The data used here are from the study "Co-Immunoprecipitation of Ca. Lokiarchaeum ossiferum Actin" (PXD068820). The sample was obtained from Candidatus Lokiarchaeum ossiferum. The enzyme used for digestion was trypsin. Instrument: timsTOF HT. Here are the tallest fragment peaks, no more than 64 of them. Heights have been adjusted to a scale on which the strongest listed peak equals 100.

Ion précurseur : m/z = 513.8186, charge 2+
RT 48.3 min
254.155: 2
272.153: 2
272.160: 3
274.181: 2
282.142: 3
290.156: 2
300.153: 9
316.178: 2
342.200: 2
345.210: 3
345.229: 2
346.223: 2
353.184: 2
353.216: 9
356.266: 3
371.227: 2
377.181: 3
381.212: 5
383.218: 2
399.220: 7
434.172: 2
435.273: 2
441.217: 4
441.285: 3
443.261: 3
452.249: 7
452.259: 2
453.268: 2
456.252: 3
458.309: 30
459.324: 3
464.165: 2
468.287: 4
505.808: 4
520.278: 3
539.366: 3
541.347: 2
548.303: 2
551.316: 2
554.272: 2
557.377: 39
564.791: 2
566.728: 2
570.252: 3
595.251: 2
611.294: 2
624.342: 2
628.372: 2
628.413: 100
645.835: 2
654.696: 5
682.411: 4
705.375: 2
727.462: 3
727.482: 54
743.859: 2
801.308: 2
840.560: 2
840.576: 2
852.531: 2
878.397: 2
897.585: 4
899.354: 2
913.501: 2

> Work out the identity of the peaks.
y(3)+ (345.229), y(4)+ (458.309), y(5)+ (557.377), y(6)+ (628.413), y(7)+ (727.482), y(8)+ (840.560), y(9)+ (897.585), b(3)+ (300.153), b(4)+ (399.220), b(7)+ (682.411), b(9)+ (852.531), y(4)-NH3+ (441.285), b(3)-H2O+ (282.142), b(4)-H2O+ (381.212), b(5)-H2O+ (452.249), b(6)-H2O+ (551.316), a(3)+ (272.160), a(4)+ (371.227)

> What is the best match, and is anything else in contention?
1. EGLVAVLAVR	99%

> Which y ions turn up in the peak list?
y3, y4, y5, y6, y7, y8 and y9.

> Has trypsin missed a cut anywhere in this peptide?
No missed sites.

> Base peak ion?
At m/z 628.413 the ion is y(6)+, which denotes the last 6 residues (AVLAVR), charge 1+.

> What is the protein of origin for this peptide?
DNA topoisomerase (ATP-hydrolyzing) (NEF87_004584, A0ABY6I0S3), residues 346 to 355.